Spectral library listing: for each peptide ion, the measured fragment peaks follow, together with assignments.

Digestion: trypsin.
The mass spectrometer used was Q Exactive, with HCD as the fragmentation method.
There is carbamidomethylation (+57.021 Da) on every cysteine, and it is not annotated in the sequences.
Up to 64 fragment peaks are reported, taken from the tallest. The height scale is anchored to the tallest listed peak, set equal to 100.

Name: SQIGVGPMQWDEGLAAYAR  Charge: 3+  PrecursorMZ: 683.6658
141.067 6
155.082 12 int. GP
158.093 19 y1-NH3
159.092 29 immonium W
171.114 5 int. IG
175.120 30 y1
181.062 12
186.088 11
199.073 7 b2-NH3
216.099 82 b2
229.131 6 y2-NH3
240.099 6
242.151 7 int. QI
245.078 8 int. DE
246.158 12 y2
254.152 5 int. VGP
270.147 5
285.088 8
286.123 8 int. GPM
302.103 6
303.150 9
303.178 9
329.183 13 b3
357.159 14 int. PMQ
368.196 12 b4-H2O
369.178 6 b4-NH3
372.190 5
386.205 15 b4
409.221 30 y3
414.180 20 int. GPMQ
416.263 25
457.277 10 a5
467.266 7 b5-H2O
468.250 8 b5-NH3
480.259 55 y4
485.273 13 b5
524.285 6 b6-H2O
529.349 11
542.298 12 b6
551.296 100 y5
600.265 6
626.365 8
628.405 10
631.305 10 y11-H2O^2
643.391 15
664.380 21 y6
715.284 10
721.402 75 y7
744.441 10
754.355 6 y13^2
782.870 5 y14^2
787.440 7
831.473 16
832.454 14
844.333 7
850.446 55 y8
898.460 10
960.518 12
965.473 64 y9
1151.554 54 y10
1262.597 7
1279.610 12 y11
1280.641 6
1411.671 5
Certainty: near certain

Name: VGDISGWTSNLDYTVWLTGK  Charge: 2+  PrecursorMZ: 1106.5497
159.092 31 immonium W
161.642 6
163.563 6
165.100 8
201.124 16 int. IS
204.134 21 y2
205.082 8
209.237 9
225.576 8
228.135 8 int. NL
231.242 8
244.110 8 int. GW
272.125 86 b3
305.182 50 y3
331.139 26 int. SGW
344.196 15
355.162 11
357.213 38
359.156 14
373.172 10 int. GDIS
382.331 9
398.165 16
412.183 14
418.266 56 y4
422.378 11
430.202 16
495.806 9
604.262 11
604.347 100 y5
614.307 12
687.351 20 a7
699.480 14
703.415 32 y6
715.337 27 b7
769.385 12
804.459 22 y7
816.398 14
825.603 12
967.527 35 y8
1016.606 42
1034.711 23
1082.552 28 y9
1195.638 28 y10
1309.673 20 y11
1396.712 36 y12
1397.709 42 y12 M+1
1412.691 15
1451.659 16
1497.755 76 y13
1684.856 17
1740.869 20 y15
1741.858 33 y15 M+1
1827.890 30 y16
Certainty: near certain